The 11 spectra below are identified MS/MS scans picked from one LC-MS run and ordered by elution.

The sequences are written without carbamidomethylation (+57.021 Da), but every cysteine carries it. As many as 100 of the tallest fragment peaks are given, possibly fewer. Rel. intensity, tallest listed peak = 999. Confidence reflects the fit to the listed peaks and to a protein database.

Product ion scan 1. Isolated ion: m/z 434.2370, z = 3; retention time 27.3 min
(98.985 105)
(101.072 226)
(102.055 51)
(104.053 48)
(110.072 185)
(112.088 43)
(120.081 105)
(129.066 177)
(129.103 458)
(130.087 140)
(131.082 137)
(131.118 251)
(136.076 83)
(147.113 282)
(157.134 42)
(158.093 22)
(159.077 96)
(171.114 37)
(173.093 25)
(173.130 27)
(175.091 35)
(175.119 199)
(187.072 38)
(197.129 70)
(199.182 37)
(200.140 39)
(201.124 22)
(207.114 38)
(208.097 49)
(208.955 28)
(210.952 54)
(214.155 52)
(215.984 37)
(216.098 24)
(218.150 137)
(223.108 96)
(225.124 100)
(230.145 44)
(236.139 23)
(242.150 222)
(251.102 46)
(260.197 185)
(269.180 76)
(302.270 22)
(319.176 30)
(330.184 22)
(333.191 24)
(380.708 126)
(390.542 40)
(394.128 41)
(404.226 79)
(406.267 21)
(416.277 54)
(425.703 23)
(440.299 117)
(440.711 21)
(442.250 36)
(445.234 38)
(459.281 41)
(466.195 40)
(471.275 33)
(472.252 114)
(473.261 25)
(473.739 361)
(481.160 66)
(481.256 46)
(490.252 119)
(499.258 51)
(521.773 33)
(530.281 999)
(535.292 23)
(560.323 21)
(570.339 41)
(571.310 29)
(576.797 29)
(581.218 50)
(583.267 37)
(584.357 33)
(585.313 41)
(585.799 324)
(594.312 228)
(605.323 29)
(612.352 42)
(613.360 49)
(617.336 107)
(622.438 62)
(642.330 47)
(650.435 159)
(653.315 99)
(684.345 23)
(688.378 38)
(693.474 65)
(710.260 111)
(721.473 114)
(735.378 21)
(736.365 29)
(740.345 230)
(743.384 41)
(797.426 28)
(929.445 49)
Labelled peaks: 101.072 (imm. Q), 102.055 (imm. E), 112.088 (imm. R-NH3), 158.093 (y1-NH3), 175.119 (y1), 214.155 (a2), 225.124 (b2-NH3), 230.145 (y3^2+), 242.150 (b2), 330.184 (y5^2+), 380.708 (y6^2+), 442.250 (y3-NH3), 445.234 (y7^2+), 459.281 (y3), 473.739 (y8^2+), 521.773 (y9-NH3^2+), 530.281 (y9^2+), 585.313 (y10-H2O^2+), 585.799 (y10-NH3^2+), 594.312 (y10^2+), 642.330 (y5-NH3), 743.384 (y6-NH3), 929.445 (y8-NH3)
Peptide: LQLGETAEQRR
P(correct): 0.99

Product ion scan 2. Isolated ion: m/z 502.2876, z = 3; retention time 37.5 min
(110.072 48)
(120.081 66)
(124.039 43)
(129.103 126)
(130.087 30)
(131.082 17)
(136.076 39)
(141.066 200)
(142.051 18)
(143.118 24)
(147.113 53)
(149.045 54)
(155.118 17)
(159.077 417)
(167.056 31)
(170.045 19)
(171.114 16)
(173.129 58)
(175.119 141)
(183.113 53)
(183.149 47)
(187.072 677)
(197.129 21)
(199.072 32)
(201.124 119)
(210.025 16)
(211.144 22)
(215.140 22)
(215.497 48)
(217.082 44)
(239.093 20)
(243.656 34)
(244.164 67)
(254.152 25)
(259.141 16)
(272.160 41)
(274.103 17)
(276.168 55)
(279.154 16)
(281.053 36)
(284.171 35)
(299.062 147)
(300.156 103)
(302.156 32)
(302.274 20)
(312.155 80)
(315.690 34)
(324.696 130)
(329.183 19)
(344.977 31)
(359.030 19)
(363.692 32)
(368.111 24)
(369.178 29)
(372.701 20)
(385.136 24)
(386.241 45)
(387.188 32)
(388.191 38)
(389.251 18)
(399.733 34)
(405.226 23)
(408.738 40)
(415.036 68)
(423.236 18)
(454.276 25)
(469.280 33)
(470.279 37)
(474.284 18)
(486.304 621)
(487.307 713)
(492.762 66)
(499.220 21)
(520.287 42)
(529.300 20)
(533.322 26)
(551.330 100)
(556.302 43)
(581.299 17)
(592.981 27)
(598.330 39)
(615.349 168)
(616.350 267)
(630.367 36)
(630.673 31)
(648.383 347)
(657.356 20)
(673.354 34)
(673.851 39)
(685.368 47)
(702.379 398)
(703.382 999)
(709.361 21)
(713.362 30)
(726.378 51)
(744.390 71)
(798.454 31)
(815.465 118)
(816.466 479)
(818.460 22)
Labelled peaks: 110.072 (imm. H), 129.103 (y1-H2O), 130.087 (y1-NH3), 147.113 (y1), 159.077 (a2), 187.072 (b2), 276.168 (y5^2+), 284.171 (y2), 324.696 (y6^2+), 329.183 (b6^2+), 363.692 (b7-H2O^2+), 372.701 (b7^2+), 405.226 (internal PGLH), 454.276 (y4), 529.300 (b5), 551.330 (y5), 648.383 (y6), 657.356 (b6), 726.378 (b7-H2O), 744.390 (b7)
Peptide: ADKLTQSLPPGLHK
P(correct): 0.90
Next best: ADLKTQSLPPGLHK (0.10)
Two adjacent residues could be the other way round.

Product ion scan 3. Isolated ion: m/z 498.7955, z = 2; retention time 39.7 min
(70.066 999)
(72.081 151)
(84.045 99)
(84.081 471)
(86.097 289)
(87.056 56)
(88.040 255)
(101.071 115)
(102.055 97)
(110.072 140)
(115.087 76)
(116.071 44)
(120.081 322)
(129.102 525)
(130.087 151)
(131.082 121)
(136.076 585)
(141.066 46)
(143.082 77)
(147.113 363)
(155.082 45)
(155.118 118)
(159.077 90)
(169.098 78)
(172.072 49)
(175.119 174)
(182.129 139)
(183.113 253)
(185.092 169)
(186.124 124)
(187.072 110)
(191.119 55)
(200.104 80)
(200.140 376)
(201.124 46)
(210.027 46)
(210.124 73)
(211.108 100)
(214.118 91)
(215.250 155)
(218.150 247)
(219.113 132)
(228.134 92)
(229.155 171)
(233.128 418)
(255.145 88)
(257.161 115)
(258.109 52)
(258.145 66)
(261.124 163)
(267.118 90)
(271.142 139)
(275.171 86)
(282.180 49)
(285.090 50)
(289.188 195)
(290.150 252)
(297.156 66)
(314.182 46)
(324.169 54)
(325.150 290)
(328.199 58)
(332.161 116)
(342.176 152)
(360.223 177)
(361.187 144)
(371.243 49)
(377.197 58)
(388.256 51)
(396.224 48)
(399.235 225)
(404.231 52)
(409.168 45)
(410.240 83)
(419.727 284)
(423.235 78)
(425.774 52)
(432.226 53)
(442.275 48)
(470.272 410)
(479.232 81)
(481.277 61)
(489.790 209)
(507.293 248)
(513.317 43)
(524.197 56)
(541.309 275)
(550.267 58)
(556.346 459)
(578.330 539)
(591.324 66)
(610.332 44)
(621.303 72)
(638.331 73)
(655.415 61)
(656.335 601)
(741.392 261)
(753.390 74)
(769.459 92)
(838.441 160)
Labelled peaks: 70.066 (imm. P), 72.081 (imm. V), 84.045 (imm. Q-NH3), 84.081 (imm. K-NH3), 86.097 (imm. L/I), 87.056 (imm. N), 101.071 (a1), 129.102 (y1-H2O), 130.087 (y1-NH3), 147.113 (y1), 200.140 (a2), 210.124 (b2-H2O), 211.108 (b2-NH3), 228.134 (b2), 258.145 (y2-NH3), 275.171 (y2), 282.180 (internal PAL), 314.182 (a3), 324.169 (b3-H2O), 325.150 (b3-NH3), 342.176 (b3), 388.256 (y3), 410.240 (internal VNVP), 423.235 (b4-H2O), 489.790 (prec-H2O^2+), 556.346 (y5), 591.324 (b6-H2O), 655.415 (y6), 769.459 (y7)
Peptide: QVNVPALQK
P(correct): 0.99
Apparently also in the isolation window: KAGAAAADPYAFAAAK, 3+, precursor 498.60. Ions: 218.150 (y2), 257.161 (b3), 289.188 (y3), 328.199 (b4), 360.223 (y4), 399.235 (b5), 470.272 (b6), 507.293 (y5), 541.309 (b7), 578.330 (y6), 656.335 (b8), 741.392 (y7), 753.390 (b9), 838.441 (y8)

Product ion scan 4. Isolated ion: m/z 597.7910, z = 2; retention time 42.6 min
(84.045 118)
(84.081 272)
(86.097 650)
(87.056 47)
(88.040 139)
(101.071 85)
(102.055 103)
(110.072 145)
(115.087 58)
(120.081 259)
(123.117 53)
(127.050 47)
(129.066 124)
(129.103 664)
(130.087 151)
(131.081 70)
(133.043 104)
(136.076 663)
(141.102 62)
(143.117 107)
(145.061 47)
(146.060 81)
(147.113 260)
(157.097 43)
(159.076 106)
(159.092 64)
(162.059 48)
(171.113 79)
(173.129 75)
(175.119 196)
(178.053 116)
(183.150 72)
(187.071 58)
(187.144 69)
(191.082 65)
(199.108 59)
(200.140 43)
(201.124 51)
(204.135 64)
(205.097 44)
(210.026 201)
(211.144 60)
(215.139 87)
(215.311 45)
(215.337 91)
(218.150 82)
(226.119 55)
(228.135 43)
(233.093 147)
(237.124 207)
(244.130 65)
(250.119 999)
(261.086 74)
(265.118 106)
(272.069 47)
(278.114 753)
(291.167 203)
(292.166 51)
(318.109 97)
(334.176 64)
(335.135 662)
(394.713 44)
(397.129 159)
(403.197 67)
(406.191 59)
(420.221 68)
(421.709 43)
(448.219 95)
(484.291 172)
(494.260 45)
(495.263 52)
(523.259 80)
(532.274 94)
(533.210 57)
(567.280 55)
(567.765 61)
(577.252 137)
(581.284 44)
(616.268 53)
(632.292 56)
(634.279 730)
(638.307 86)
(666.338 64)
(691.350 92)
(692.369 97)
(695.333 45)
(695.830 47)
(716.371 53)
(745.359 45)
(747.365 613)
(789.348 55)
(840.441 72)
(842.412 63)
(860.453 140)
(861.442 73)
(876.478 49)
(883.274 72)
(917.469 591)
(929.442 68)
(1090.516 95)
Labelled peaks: 84.081 (imm. K-NH3), 86.097 (imm. L/I), 87.056 (a1), 88.040 (imm. D), 127.050 (internal SG-H2O), 129.103 (y1-H2O), 130.087 (y1-NH3), 136.076 (imm. Y), 143.117 (internal GL-CO), 145.061 (internal SG), 147.113 (y1), 171.113 (internal GL), 204.135 (y2), 228.135 (internal LGG), 250.119 (a2), 261.086 (b2-NH3), 278.114 (b2), 291.167 (y3), 318.109 (b3-NH3), 334.176 (internal YGL), 335.135 (b3), 406.191 (y4), 420.221 (a4), 448.219 (b4), 616.268 (y7-H2O), 634.279 (y7), 747.365 (y8), 860.453 (y9), 917.469 (y10)
Peptide: NYGLLGGNDSGK
P(correct): 0.99

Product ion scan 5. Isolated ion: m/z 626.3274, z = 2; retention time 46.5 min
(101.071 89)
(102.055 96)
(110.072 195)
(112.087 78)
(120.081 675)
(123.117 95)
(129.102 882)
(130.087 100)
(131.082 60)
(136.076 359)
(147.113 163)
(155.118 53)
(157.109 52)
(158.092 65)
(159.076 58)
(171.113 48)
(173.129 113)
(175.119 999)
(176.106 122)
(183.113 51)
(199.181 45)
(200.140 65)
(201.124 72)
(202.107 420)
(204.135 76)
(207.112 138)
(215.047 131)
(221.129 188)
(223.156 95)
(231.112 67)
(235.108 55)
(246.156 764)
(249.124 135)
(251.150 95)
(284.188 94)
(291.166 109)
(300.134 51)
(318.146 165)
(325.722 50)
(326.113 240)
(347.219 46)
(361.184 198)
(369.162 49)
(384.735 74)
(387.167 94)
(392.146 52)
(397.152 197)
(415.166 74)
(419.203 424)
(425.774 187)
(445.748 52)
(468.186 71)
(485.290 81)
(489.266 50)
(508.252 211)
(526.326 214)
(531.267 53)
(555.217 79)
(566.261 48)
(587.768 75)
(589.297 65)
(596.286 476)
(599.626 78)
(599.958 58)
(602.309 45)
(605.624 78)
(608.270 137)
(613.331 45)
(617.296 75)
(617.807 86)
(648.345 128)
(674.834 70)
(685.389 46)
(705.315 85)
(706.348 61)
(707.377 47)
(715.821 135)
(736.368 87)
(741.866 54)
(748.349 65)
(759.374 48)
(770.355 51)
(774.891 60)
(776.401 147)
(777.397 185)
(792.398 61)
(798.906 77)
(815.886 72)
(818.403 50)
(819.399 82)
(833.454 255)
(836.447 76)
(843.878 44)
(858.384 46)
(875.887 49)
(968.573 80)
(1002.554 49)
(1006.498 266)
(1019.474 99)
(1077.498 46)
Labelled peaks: 112.087 (imm. R-NH3), 120.081 (imm. F), 136.076 (imm. Y), 157.109 (y1-H2O), 158.092 (y1-NH3), 175.119 (y1), 246.156 (y2), 361.184 (y3), 419.203 (b3), 792.398 (b6), 833.454 (y7), 1006.498 (b8)
Peptide: RFDPIYVDAR
P(correct): 0.95
Apparently also in the isolation window: KFEDIDTFM(ox)KGMESGK, 3+, precursor 626.96. Ions: 147.113 (y1), 204.135 (y2), 291.166 (y3), 608.270 (y6), 736.368 (y7), 748.349 (b6)

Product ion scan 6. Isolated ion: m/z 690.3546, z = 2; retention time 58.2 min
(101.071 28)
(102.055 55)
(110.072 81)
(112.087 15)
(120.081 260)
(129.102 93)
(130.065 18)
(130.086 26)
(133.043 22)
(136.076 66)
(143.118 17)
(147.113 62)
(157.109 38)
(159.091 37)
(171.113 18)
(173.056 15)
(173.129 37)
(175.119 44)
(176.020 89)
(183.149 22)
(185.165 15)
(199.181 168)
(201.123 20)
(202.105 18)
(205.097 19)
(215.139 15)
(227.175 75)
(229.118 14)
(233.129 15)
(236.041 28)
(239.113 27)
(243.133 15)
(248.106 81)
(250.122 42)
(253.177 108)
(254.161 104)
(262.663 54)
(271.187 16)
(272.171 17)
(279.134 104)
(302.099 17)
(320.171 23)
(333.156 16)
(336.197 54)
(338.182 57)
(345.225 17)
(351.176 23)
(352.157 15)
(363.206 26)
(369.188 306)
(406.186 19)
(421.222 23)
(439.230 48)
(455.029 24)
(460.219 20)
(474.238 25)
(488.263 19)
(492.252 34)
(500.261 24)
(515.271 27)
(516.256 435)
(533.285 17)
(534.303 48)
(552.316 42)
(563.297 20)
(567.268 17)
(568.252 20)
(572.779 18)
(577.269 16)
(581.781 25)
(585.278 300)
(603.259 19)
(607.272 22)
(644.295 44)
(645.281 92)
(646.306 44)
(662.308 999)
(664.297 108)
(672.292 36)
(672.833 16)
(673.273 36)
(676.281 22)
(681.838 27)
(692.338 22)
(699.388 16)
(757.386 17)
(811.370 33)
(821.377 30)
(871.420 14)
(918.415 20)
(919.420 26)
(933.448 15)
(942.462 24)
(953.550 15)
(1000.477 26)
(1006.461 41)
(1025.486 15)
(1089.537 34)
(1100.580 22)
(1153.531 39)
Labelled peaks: 101.071 (imm. Q), 102.055 (imm. E), 112.087 (imm. R-NH3), 120.081 (imm. F), 157.109 (y1-H2O), 175.119 (y1), 199.181 (a2), 227.175 (b2), 345.225 (y3), 563.297 (y5), 577.269 (y10^2+), 681.838 (prec-NH3^2+), 692.338 (y6), 757.386 (y7-CH4SO), 821.377 (y7), 871.420 (b8-NH3), 942.462 (y9-CH4SO), 1006.461 (y9), 1089.537 (y10-CH4SO), 1153.531 (y10)
Peptide: LIFGQEEAM(ox)GLR
P(correct): 0.90

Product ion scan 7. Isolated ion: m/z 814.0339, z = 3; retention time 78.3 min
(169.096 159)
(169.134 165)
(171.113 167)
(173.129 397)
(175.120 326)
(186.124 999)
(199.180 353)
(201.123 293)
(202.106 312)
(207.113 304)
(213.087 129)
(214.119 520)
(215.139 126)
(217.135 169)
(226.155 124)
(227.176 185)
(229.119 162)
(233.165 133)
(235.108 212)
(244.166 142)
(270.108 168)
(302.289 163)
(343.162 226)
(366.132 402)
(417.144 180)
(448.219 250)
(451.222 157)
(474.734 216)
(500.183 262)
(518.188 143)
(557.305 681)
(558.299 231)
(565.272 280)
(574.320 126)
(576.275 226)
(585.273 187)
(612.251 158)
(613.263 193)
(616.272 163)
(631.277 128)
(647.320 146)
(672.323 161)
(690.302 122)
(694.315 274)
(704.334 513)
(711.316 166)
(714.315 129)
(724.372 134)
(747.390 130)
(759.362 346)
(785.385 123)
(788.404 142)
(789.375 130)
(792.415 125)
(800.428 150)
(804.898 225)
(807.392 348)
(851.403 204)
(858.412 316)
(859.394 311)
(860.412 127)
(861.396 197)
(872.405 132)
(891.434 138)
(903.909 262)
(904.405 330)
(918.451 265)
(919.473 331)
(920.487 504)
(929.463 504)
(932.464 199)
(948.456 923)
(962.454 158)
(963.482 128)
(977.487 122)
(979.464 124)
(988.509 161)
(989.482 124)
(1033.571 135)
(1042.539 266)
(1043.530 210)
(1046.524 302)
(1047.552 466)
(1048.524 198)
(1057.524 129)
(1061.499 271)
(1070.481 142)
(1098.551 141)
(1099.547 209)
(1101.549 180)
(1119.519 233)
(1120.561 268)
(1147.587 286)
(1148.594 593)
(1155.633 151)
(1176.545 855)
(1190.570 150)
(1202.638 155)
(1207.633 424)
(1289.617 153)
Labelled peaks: 186.124 (a2), 214.119 (b2), 270.108 (internal PGD), 343.162 (b3), 417.144 (internal PGDM(ox)), 448.219 (y3), 474.734 (y8^2+), 518.188 (internal PGDM(ox)T), 576.275 (y4), 616.272 (b6-H2O), 631.277 (internal PGDM(ox)TI), 647.320 (y5), 704.334 (y6), 714.315 (b7-NH3), 851.403 (y7), 903.909 (y17^2+), 904.405 (y17^2+ isotope), 948.456 (y8), 1119.519 (y10), 1176.545 (y11), 1289.617 (y12)
Peptide: NVEGSFPGDM(ox)TIGGNPFGAQWDK
P(correct): 0.99

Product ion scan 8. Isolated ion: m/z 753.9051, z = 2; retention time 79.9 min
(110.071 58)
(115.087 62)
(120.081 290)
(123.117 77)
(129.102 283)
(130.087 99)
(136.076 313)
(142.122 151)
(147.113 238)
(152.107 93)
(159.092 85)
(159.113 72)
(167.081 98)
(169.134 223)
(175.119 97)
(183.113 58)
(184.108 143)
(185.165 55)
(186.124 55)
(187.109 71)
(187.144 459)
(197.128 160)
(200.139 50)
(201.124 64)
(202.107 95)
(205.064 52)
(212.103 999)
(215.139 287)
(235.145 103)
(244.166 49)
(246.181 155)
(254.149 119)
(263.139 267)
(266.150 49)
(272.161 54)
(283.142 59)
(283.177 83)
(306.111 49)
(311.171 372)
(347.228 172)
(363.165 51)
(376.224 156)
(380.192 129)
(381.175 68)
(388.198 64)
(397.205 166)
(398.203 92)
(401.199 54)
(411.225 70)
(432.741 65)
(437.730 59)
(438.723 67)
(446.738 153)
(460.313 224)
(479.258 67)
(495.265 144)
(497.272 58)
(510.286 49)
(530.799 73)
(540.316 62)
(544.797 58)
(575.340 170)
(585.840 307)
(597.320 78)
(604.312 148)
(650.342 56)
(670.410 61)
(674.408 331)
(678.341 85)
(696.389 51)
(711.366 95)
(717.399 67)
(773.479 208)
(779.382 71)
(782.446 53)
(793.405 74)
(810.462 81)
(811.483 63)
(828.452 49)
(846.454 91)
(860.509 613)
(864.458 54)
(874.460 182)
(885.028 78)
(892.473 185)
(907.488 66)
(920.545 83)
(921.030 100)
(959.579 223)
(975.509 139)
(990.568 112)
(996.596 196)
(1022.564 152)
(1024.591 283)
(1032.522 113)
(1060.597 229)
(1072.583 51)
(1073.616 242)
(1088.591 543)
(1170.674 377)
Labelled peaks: 129.102 (y1-H2O), 130.087 (y1-NH3), 136.076 (imm. Y), 147.113 (y1), 159.092 (imm. W), 235.145 (a2), 246.181 (y2), 263.139 (b2), 376.224 (b3), 540.316 (y5-CH4SO), 604.312 (y5), 717.399 (y6), 782.446 (y7-CH4SO), 1032.522 (y8)
Peptide: VYLVWELPNM(ox)VK
P(correct): 0.90

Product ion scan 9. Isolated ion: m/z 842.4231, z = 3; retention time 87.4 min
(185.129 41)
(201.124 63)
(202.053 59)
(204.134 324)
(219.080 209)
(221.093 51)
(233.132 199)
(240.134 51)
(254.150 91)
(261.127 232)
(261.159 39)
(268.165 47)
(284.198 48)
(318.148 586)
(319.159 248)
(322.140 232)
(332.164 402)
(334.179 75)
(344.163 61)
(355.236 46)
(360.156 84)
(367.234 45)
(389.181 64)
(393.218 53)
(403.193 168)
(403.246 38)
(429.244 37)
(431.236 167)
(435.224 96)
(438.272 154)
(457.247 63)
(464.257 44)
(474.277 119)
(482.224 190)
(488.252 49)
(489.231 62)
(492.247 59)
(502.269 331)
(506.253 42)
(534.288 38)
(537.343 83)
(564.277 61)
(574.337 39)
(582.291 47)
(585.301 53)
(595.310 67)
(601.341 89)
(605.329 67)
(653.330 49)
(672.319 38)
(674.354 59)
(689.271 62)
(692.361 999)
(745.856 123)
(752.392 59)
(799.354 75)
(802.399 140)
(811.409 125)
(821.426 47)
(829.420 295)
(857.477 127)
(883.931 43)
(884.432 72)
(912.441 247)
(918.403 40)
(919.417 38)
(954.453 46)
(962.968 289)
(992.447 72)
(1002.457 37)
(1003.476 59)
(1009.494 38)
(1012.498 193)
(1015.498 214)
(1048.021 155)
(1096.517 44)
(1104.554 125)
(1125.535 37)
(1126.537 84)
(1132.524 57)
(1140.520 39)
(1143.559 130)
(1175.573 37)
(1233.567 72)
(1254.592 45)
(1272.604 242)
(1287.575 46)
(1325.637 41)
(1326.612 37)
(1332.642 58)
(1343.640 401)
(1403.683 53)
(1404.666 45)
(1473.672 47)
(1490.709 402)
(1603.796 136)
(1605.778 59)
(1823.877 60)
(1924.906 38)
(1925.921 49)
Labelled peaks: 185.129 (internal LA), 201.124 (internal VT), 204.134 (y2), 219.080 (internal AM(ox)), 221.093 (internal GY), 233.132 (internal M(ox)L-CO), 254.150 (b3-CH4SO), 261.127 (internal M(ox)L), 261.159 (internal LF), 284.198 (internal LAV), 318.148 (b3), 319.159 (y3), 322.140 (internal TGY), 332.164 (internal AM(ox)L), 334.179 (internal GYL), 367.234 (b4-CH4SO), 431.236 (b4), 435.224 (internal TGYL), 438.272 (b5-CH4SO), 474.277 (a5), 482.224 (y4), 489.231 (internal PLYD), 502.269 (b5), 537.343 (b6-CH4SO), 595.310 (y5), 601.341 (b6), 672.319 (y11^2+), 674.354 (y6-H2O), 692.361 (y6), 745.856 (y12^2+), 802.399 (y13^2+), 811.409 (y7-H2O), 829.420 (y7), 883.931 (y14^2+), 884.432 (y14^2+ isotope), 912.441 (y15^2+), 954.453 (y16-NH3^2+), 962.968 (y16^2+), 1012.498 (y17^2+), 1015.498 (y8), 1048.021 (y18^2+), 1104.554 (y19^2+), 1126.537 (y9-NH3), 1143.559 (y9), 1254.592 (y10-H2O), 1272.604 (y10), 1325.637 (y11-H2O), 1326.612 (y11-NH3), 1343.640 (y11), 1473.672 (y12-NH3), 1490.709 (y12), 1603.796 (y13), 1823.877 (y15), 1924.906 (y16), 1925.921 (y16 isotope)
Peptide: VAM(ox)LAVTGYLFAEQWHPLYDGK
P(correct): 0.99

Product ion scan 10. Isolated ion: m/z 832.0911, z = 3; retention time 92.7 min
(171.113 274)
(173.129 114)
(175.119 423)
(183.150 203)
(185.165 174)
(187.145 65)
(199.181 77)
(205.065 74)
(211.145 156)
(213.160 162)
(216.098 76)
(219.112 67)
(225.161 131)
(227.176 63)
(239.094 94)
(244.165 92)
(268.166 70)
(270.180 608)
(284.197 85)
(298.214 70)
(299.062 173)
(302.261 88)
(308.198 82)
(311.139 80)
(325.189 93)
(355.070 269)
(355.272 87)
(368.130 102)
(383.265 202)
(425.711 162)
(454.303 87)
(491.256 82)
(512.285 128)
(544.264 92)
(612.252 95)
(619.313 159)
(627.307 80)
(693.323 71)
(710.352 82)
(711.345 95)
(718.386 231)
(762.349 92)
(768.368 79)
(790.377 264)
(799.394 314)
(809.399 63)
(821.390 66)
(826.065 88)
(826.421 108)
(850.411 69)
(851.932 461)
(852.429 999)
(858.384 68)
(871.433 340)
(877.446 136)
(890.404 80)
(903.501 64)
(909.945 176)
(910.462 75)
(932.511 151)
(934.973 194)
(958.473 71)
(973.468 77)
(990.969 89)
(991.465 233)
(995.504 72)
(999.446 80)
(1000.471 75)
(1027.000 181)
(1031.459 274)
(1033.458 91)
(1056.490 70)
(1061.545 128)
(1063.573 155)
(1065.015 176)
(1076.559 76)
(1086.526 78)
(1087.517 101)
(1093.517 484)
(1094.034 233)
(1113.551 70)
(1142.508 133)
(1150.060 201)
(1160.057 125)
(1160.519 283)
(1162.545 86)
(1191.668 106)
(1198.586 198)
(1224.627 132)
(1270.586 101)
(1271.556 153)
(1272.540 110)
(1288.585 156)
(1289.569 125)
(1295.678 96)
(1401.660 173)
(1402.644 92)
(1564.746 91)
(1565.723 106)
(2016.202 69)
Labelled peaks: 175.119 (y1), 491.256 (y4), 619.313 (y5), 627.307 (b12-NH3^2+), 718.386 (y6), 762.349 (b7), 826.421 (prec-NH3^3+), 932.511 (y8), 958.473 (b9), 1061.545 (y9), 1086.526 (b10), 1224.627 (y10), 1295.678 (y11)
Peptide: DSGKWSTPVQIAYETLVQTTNR
P(correct): 0.90

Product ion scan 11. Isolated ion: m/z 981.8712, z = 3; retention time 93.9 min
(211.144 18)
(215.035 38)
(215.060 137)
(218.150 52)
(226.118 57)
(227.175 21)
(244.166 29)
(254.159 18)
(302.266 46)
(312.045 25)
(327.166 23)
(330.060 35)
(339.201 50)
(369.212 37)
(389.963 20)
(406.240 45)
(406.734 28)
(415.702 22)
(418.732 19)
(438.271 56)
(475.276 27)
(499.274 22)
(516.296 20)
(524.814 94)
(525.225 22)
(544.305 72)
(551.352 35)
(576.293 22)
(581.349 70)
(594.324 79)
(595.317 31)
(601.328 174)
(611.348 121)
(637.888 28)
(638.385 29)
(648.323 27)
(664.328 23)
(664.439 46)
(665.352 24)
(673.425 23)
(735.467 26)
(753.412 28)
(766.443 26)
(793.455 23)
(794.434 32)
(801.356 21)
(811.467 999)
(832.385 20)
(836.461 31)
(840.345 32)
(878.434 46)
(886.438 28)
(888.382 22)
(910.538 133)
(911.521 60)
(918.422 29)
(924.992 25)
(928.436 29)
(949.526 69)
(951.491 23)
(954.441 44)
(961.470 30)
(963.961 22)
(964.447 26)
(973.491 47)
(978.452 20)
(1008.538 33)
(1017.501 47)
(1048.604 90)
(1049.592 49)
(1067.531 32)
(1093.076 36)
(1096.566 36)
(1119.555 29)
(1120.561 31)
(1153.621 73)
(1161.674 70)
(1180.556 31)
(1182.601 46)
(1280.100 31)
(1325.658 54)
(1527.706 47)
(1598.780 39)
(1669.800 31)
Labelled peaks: 211.144 (internal LP), 218.150 (y2), 226.118 (b2-NH3), 227.175 (internal LL), 327.166 (internal PTQ), 339.201 (internal ALPG), 369.212 (internal PSAL), 406.240 (y8^2+), 418.732 (b9^2+), 438.271 (internal PGALV), 475.276 (b10^2+), 516.296 (b11-NH3^2+), 524.814 (b11^2+), 544.305 (y5), 551.352 (internal PGALVL), 581.349 (b12^2+), 594.324 (b6-NH3), 601.328 (y6), 611.348 (b6), 637.888 (b13^2+), 638.385 (b13^2+ isotope), 673.425 (b14^2+), 766.443 (b16^2+), 793.455 (y8-H2O), 794.434 (y8-NH3), 811.467 (y8), 836.461 (b9), 910.538 (y9), 1008.538 (b21-H2O^2+), 1048.604 (b11), 1153.621 (y11), 1598.780 (y16), 1669.800 (y17)
Peptide: KNPSALPGALVLLAADSGDGWVPLGPTQAK
P(correct): 0.90

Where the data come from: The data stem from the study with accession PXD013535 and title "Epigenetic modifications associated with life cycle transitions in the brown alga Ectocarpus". The sample under study is from Ectocarpus siliculosus. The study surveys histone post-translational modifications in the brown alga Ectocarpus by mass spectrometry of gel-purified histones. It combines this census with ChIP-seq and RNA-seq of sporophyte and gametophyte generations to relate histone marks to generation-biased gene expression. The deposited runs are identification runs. Sample details: strain: Ec32; material: histones from isolated nuclei; extract: acid-extracted histones, SDS-PAGE gel band, protease digest. Proteins were digested with trypsin. The measurements used Q Exactive HF-X as the mass spectrometer and HCD for fragmentation.